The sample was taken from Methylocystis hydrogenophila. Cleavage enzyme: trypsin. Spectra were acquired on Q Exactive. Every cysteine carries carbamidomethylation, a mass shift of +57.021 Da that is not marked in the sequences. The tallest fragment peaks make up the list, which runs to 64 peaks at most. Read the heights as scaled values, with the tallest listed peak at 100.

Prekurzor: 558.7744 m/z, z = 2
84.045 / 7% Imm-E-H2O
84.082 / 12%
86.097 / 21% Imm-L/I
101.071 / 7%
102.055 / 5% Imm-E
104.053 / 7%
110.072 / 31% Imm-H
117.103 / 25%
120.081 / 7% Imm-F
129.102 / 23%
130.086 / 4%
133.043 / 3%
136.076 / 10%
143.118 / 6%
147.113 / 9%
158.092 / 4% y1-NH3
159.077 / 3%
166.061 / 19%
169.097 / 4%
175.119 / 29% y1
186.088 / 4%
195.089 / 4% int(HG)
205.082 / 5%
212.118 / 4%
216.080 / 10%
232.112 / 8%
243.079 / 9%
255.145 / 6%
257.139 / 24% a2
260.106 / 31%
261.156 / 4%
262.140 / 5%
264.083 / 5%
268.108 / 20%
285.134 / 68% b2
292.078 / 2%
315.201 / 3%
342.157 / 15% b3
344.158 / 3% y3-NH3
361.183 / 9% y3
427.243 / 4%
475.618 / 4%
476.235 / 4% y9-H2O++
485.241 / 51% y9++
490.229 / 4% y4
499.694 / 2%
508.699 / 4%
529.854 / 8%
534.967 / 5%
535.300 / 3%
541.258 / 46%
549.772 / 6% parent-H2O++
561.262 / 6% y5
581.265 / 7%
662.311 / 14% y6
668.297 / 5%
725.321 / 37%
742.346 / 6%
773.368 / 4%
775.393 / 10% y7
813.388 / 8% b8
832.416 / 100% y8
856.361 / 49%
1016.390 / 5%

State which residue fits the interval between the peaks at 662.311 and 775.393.
The gap equals 113.082 and corresponds to leucine or isoleucine (L/I), which has a residue mass of 113.084.

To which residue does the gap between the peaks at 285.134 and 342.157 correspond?
The separation is 57.023, consistent with glycine (G) at residue mass 57.021.

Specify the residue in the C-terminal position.
The residue is arginine (R).

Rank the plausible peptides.
FHGLTAEGER (prob. 99%)

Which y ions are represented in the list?
y1, y3, y4, y5, y6, y7, y8 and y9.

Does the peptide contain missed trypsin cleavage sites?
No missed sites.

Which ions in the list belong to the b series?
b2, b3 and b8.

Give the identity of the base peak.
The annotation at m/z 832.416 is y8, which stands for the last 8 residues (GLTAEGER), charge 1+.